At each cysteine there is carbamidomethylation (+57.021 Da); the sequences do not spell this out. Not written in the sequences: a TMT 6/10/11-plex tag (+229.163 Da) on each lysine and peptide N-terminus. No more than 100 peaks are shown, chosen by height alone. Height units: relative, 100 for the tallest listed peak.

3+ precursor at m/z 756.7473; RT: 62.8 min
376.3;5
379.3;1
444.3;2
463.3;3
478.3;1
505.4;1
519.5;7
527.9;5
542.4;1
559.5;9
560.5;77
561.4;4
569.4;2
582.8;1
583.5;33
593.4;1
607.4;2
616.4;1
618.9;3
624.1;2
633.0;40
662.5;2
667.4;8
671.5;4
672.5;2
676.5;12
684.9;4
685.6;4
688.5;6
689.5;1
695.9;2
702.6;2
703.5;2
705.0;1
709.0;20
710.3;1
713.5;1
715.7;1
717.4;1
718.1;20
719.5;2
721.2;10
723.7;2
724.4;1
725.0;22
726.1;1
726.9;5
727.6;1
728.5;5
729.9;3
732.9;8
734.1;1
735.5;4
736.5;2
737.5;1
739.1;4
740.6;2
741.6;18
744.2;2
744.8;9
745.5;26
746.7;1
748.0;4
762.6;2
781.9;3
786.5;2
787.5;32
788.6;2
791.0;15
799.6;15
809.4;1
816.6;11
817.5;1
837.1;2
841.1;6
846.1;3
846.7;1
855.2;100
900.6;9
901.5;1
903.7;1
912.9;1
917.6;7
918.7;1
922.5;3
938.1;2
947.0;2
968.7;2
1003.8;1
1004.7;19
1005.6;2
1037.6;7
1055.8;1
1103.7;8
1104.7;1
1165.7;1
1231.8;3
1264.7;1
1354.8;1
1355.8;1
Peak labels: y1 +K (376.3), y2 +S (463.3), y3 +P (560.5), y4 +Q (688.5), y5 +G (745.5), y6 +A (816.6), y7 +T (917.6), y8 +S (1004.7), y9 +V (1103.7), y10 +Q (1231.8), y11(2+) +H (684.9), y12(2+) +I (741.6), b3 +VDD (559.5), b5 +LD (787.5), b6 +I (900.6), b7 +H (1037.6), b7(2+) (519.5), b8(2+) +Q (583.5), b9(2+) +V (633.0), b11(2+) +ST (726.9), b12(2+) +A (762.6), b13(2+) +G (791.0), b14(2+) +Q (855.2), b16(2+) +PS (947.0), y4-NH3 (671.5), y5-NH3 (728.5), b10-H2O(2+) (667.4), b11-H2O(2+) (718.1), b14-H2O(2+) (846.1), y3 13C (561.4), y4 13C (689.5), y5 13C (746.7), b5 13C (788.6), y6 13C (817.5), b6 13C (901.5), y7 13C (918.7), y8 13C (1005.6), y9 13C (1104.7)
First choice: VDDLDIHQVSTAGQPSK
ID confidence: 0.99
Other contenders: none found
Elemental formula: C92[13C]8H164N24[15N]2O33 | Intensity explained: 71% | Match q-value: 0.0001 | From protein: Bridge-like lipid transfer protein family member 3A (BLTP3A, Q6BDS2) | Organism: Homo sapiens | Neutral mass: 2267.220 Da

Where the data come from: Organism: Homo sapiens. Conditions of this sample: run type: fraction series; strain: Jurkat; material: cells; health: T-cell acute lymphoblastic leukemia cell line; time: 4 hours; tmt channels: vehicle (DMSO) x3, ALV1 1 µM, ALV2 1 µM; fraction: 11. The proteins had been digested by trypsin. Spectra were acquired by CID fragmentation; the instrument was Orbitrap Fusion Lumos. Fragment m/z values are accurate only to about 0.5.